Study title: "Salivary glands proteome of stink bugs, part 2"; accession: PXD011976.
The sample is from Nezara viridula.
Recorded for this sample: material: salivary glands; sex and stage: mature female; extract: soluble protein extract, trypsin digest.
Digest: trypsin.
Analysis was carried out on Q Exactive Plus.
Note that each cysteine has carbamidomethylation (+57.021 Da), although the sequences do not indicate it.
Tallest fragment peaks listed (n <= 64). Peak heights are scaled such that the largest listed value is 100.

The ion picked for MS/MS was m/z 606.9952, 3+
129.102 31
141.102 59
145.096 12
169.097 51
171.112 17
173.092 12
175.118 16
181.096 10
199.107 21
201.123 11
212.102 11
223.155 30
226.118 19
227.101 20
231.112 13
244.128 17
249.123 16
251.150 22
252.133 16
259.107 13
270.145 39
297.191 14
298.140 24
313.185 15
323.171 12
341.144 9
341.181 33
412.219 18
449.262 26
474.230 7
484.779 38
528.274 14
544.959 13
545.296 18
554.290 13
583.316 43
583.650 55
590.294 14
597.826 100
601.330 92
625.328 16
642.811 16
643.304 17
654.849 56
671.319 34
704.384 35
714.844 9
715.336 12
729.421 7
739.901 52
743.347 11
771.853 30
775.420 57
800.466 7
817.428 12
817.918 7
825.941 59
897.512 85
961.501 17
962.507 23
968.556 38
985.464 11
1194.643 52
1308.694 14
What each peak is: y11++ (597.83); y5+ (601.33); y8+ (897.51); y16++ (825.94); a2+ (141.10); y15++ (775.42); y12++ (654.85); y11+ (1194.64); y14++ (739.90); b2+ (169.10); y5-H2O+ (583.32); b3+ (270.15); y9+ (968.56); y9++ (484.78); y13++ (704.38); b4+ (341.18); y8++ (449.26); internal PEA (298.14); internal PT (199.11); internal PE (227.10); b5+ (412.22); internal AV (171.11); y4-NH3++ (244.13); b7+ (625.33); y1+ (175.12); b3-H2O+ (252.13); a4+ (313.19); y12+ (1308.69); internal PAK (297.19); internal PTAAVN (554.29); y16-NH3++ (817.43); internal TA (173.09); b4-H2O+ (323.17); internal TA-CO (145.10); internal LS (201.12); internal NP (212.10); internal PT-H2O (181.10); internal NPE (341.14); y7+ (800.47); y6+ (729.42)
Top hit: APTAAVNPEAPAKPELSR 0.99
Elemental formula: C79H131N23O26 | Precursor error: +0.1 ppm | Share of listed intensity explained: 73% | Protein's organism: Nezara viridula | Precursor neutral mass: 1817.964 Da | Order not fixed by the main ion series: A1-P2, P8-E9, P14-S17